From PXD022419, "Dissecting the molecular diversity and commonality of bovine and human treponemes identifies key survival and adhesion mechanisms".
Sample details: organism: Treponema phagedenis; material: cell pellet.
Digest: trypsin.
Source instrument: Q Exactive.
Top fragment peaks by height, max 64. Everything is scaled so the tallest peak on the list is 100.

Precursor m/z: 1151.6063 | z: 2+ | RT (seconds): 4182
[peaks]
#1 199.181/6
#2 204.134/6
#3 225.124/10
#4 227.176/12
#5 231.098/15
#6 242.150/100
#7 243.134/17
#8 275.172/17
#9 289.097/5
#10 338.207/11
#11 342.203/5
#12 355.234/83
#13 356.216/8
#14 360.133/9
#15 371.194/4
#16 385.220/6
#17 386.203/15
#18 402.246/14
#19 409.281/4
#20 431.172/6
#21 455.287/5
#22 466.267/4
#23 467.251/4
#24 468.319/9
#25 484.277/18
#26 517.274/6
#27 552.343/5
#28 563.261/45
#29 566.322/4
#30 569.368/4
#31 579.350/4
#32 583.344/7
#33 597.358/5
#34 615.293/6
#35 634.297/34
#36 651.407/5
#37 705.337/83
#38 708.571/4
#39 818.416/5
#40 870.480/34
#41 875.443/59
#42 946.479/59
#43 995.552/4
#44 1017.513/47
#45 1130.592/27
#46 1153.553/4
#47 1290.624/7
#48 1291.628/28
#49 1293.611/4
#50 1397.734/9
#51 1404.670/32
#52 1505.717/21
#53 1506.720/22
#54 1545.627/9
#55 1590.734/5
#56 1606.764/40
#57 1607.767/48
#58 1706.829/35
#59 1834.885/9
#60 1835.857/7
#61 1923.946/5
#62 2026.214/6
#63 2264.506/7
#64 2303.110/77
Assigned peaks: 199.181 -> int LL-28 | 204.134 -> y2 | 225.124 -> b2-17 | 227.176 -> int LL | 242.150 -> b2 | 243.134 -> int LE | 275.172 -> y3 | 289.097 -> int C[Carbamidomethyl]Q | 338.207 -> b3-17 | 342.203 -> int LEV | 355.234 -> b3 | 356.216 -> int LLE | 360.133 -> int AC[Carbamidomethyl]Q | 385.220 -> y4-18 | 386.203 -> y4-17 | 431.172 -> int AAC[Carbamidomethyl]Q | 455.287 -> int LLEV | 468.319 -> b4 | 484.277 -> int QLLE | 563.261 -> y5 | 569.368 -> a5 | 579.350 -> b5-18 | 597.358 -> b5 | 634.297 -> y6 | 705.337 -> y7 | 818.416 -> y8 | 875.443 -> y9 | 946.479 -> y10 | 995.552 -> b9-17 | 1017.513 -> y11 | 1130.592 -> y12 | 1290.624 -> y13 | 1404.670 -> y14 | 1505.717 -> y15 | 1506.720 -> y15 M+1 | 1606.764 -> y16 | 1607.767 -> y16 M+1 | 1834.885 -> y18
Top hit: LQLLEVTTNC[Carbamidomethyl]LAAGIAAC[Carbamidomethyl]QAGK - firm, 99%
Chemical formula: C97H168N28O32S2 | Theoretical neutral mass: 2301.1821 Da | Intensity explained: 74% | Bonds covered: 18 of 21 | Neutral mass: 2301.198 Da